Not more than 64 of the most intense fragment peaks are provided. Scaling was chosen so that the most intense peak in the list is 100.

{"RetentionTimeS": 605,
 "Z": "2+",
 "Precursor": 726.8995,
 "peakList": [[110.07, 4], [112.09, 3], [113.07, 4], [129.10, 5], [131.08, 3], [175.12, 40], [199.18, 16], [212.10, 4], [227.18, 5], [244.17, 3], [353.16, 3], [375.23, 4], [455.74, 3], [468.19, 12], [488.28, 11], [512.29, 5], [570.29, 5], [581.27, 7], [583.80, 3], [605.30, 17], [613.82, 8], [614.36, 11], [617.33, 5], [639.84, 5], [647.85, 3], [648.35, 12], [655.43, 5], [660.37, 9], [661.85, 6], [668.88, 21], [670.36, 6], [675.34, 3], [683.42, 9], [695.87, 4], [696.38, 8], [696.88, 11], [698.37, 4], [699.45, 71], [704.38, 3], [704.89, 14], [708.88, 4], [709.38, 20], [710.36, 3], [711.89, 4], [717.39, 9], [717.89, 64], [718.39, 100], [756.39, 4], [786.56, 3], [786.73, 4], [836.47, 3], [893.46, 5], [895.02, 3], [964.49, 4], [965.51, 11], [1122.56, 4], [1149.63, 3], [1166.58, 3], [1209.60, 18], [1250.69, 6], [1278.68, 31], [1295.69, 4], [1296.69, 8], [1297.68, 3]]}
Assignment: IISGTAHRELAER
Confidence in the match: very strong
Mods: none | Formula: C61H105N21O20 | Calculated mass: 1451.7845 Da | Bond coverage: 8 of 12 | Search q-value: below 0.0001 | Source protein: Ribose-phosphate pyrophosphokinase (prs, B2UL20) | Organism: Akkermansia muciniphila | Residues the ladder does not order: G4-A6, H7-R8, L10-A11
Identified fragments:
110.07 → immonium H
112.09 → immonium R-17
175.12 → y1
199.18 → a2
227.18 → b2
455.74 → y7(2+)
488.28 → y4
570.29 → y10(2+)
605.30 → y11-17(2+)
613.82 → y11(2+)
617.33 → y5
639.84 → b12(2+)
661.85 → y12-17(2+)
670.36 → y12(2+)
717.89 → parent-18(2+)
718.39 → parent-17(2+)
756.39 → y6-17
836.47 → b8
893.46 → y7-17
964.49 → y8-17
965.51 → b9
1122.56 → y10-17
1149.63 → b11
1209.60 → y11-17
1250.69 → a12
1278.68 → b12

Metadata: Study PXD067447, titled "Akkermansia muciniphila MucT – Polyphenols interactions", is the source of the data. Biological source: Akkermansia muciniphila ATCC BAA-835. Sample conditions: strain: MucT (ATCC BAA-835); material: cells; medium: basal medium; treatment: vehicle control; time: 21 h. The proteins had been digested by trypsin. Setup: Orbitrap Exploris 480, HCD.